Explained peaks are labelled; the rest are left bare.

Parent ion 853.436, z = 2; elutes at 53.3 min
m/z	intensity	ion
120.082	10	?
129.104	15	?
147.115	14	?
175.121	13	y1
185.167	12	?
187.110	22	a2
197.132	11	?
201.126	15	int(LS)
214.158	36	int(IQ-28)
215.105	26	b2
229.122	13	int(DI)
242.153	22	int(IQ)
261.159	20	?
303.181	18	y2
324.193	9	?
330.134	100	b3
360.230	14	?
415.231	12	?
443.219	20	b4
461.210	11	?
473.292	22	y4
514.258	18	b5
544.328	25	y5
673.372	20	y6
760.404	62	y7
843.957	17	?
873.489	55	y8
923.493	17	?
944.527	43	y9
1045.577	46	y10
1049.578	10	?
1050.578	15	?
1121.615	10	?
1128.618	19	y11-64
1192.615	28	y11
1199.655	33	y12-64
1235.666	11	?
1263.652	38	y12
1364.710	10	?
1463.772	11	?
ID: DVDIAM(+15.99)TALSEAGIQR 99%
Modifications: oxidation on M6
Monoisotopic mass: 1704.8353 Da
Intensity explained: 75%
Bond coverage: 13 of 15
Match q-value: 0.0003
Source protein: Malonyl CoA-acyl carrier protein transacylase (KII88_02125, A0AB35FY53)
Protein positions: 172-187
Protein's organism: Leuconostoc gelidum
Observed mass: 1704.857 Da
Stretches of unproven order: D1-V2, G13-I14

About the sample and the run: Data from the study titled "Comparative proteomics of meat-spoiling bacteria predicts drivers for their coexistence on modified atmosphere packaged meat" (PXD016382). Conditions of this sample: material: bacterial cells; medium: meat simulation medium; time: exponential growth phase. Digestion of the proteins employed trypsin. Data were collected with HCD fragmentation on Q Exactive HF-X.